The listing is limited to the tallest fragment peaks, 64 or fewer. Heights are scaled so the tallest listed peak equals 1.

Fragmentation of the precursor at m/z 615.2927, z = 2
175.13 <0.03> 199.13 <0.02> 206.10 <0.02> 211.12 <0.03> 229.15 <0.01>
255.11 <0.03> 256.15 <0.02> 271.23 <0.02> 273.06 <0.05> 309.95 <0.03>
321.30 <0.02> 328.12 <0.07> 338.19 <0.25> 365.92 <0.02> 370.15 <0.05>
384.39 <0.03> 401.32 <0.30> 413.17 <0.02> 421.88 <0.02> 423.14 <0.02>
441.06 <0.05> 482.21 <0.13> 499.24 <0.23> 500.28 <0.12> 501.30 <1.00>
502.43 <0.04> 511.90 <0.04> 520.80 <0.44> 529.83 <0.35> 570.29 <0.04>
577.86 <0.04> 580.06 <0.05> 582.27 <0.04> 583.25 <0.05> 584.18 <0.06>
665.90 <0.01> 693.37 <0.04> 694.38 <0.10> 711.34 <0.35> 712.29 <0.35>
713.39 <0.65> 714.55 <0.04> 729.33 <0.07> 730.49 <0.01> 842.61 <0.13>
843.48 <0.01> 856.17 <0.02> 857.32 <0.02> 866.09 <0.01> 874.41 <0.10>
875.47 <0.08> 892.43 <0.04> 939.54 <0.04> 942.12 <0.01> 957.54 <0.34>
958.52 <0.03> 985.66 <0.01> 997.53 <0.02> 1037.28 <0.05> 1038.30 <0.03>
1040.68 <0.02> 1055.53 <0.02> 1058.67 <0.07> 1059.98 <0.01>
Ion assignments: y1 at 175.13 | y2 at 338.19 | y3 at 501.30 | y5 at 713.39 | y6 at 842.61 | y7 at 957.54 | y8 at 1058.67 | y8++ at 529.83 | b3 at 273.06 | b7 at 729.33 | b8 at 892.43 | b9 at 1055.53 | y4-H2O at 582.27 | y4-NH3 at 583.25 | y7-H2O at 939.54 | y8-H2O++ at 520.80 | b3-H2O at 255.11 | b4-H2O at 370.15 | b5-H2O at 499.24 | b7-H2O at 711.34 | b8-H2O at 874.41 | y3 isotope at 502.43 | y5 isotope at 714.55 | b7 isotope at 730.49 | y6 isotope at 843.48 | y7 isotope at 958.52
Peptide: GNTDELVYYR, 99%
Modified residues: none
Calculated monoisotopic mass: 1228.5724 Da
Bonds covered: 7 of 9
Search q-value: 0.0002
Protein: Replication initiation factor RepA (repA, Q84BM6)
Protein positions: 8-17
Organism: Bacillus subtilis

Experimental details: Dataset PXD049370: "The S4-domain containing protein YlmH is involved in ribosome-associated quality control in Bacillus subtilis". The biological source of the sample is Bacillus subtilis subsp. subtilis str. 168. Conditions of this sample: strain: 168; material: cells; medium: LB; extract: anti-FLAG affinity pull-down, in-gel tryptic digest. Enzyme used for proteolysis: trypsin. Spectra from Q Exactive Plus. The fragment scans are low resolution (about ±0.5 m/z).